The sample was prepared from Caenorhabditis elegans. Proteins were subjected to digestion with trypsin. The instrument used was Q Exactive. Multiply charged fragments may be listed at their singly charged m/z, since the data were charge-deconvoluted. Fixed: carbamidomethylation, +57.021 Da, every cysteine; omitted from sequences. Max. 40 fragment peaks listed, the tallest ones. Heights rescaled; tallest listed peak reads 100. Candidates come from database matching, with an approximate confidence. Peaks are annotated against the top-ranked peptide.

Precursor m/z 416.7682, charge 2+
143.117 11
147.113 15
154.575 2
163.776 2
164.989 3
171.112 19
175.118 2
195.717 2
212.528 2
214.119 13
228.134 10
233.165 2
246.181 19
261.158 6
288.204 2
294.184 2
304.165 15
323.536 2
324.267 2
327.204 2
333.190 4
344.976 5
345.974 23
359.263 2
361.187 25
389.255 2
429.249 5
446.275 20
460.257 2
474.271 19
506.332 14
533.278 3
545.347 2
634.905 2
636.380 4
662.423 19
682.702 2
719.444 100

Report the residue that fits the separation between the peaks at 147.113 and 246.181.
The interval measures 99.068 and matches valine (V), residue mass 99.068.

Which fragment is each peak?
147.11 y1 +K, 246.18 y2 +V, 359.26 y3 +I, 506.33 y4 +F, 662.42 y6 +GV, 719.44 y7 +G, 171.11 b2 +LG, 228.13 b3 +G, 327.20 b4 +V, 474.27 b5 +F, 143.12 a2, 446.28 a5, 214.12 internal GGV, 233.17 internal FI-CO, 261.16 internal FI, 304.17 internal GVF, 361.19 internal GGVF

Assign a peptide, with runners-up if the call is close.
LGGVFIVK (confidence 0.99)

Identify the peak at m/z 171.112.
mz=171.112; ion=b2; description=the first 2 residues (LG), charge 1+